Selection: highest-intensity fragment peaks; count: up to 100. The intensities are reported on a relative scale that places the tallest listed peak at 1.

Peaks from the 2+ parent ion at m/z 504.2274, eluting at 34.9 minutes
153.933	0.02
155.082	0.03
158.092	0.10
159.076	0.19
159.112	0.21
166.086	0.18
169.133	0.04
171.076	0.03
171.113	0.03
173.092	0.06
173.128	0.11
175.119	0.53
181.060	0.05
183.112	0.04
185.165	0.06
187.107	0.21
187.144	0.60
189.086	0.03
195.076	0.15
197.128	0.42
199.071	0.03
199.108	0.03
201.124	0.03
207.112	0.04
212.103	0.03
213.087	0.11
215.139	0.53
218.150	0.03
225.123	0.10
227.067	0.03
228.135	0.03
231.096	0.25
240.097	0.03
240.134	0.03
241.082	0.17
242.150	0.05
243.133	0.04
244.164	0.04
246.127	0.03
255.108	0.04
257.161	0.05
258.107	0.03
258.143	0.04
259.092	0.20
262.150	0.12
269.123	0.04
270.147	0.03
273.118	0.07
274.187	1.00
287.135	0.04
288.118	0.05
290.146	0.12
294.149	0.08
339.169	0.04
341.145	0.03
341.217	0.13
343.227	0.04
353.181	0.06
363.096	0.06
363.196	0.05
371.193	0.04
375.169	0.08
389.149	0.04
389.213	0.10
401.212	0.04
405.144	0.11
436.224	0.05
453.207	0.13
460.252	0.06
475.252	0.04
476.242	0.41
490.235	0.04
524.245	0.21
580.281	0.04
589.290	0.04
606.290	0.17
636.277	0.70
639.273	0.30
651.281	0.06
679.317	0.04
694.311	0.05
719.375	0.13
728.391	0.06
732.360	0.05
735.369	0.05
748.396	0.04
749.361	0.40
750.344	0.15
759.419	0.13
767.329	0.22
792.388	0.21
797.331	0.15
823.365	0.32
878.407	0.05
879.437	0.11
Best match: EELC(+57.02)SDVR - 0.99
Molecular formula: C39H66N12O17S | Theoretical neutral mass: 1006.4390 Da | Error: +1.3 ppm | Cleavages seen: 7 of 7 | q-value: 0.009 | Residues the ladder does not order: none
Fragment matches: y1-17 = 158.092 | y1 = 175.119 | a2 = 231.096 | b2-18 = 241.082 | y2-17 = 257.161 | b2 = 259.092 | y2 = 274.187 | internal C(+57.02)SD = 363.096 | y3 = 389.213 | y4 = 476.242 | y5 = 636.277 | y6 = 749.361 | y7 = 878.407

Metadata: The digesting enzyme was trypsin. Mass spectrometer: Q Exactive.